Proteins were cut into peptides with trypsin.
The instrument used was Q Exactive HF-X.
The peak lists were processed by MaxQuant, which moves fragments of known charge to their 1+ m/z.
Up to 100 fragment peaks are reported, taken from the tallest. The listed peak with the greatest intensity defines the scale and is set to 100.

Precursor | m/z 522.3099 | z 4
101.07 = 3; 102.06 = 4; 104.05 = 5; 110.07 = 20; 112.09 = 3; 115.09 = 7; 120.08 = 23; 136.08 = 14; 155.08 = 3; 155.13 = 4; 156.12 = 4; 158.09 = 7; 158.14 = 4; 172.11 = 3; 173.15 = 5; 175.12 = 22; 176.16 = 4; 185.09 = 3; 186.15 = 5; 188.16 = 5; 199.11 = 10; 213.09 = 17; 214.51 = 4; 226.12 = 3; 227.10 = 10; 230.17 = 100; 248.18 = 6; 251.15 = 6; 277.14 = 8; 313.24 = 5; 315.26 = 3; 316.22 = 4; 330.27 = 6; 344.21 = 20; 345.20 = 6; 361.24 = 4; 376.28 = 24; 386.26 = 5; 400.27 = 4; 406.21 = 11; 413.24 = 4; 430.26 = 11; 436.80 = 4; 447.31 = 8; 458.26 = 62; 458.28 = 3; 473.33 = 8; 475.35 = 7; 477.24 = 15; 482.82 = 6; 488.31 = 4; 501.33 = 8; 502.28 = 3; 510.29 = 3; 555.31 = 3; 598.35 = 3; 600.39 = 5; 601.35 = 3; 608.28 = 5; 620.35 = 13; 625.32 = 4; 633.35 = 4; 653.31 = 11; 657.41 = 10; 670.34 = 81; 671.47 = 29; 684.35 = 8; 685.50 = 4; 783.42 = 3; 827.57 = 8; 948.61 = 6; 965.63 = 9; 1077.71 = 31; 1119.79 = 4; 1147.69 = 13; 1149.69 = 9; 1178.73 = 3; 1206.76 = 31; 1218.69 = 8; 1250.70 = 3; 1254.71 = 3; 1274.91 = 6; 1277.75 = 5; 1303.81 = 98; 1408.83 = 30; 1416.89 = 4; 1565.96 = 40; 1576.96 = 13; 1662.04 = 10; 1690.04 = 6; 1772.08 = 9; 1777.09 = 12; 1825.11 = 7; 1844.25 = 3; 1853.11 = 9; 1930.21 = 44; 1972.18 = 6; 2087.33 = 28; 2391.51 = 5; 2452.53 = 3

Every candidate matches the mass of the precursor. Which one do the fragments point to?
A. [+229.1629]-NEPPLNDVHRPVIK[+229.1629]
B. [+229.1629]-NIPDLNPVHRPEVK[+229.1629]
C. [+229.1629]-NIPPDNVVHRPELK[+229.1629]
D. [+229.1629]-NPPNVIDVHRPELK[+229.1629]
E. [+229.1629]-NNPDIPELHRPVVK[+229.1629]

E fits best.

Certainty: 99%
Peak labels:
ion	m/z
imm E	102.06
imm H	110.07
imm R-NH3	112.09
cleaved tag	230.17
a1	316.22
b1	344.21
y1	376.28
a2	430.26
b2	458.26
y2	475.35
internal-PELH	477.24
y6++	482.82
b3	555.31
internal-PELHR	633.35
b4-NH3	653.31
b4	670.34
y4	671.47
b5	783.42
y5	827.57
y7	1077.71
y8	1206.76
y9	1303.81
y10	1416.89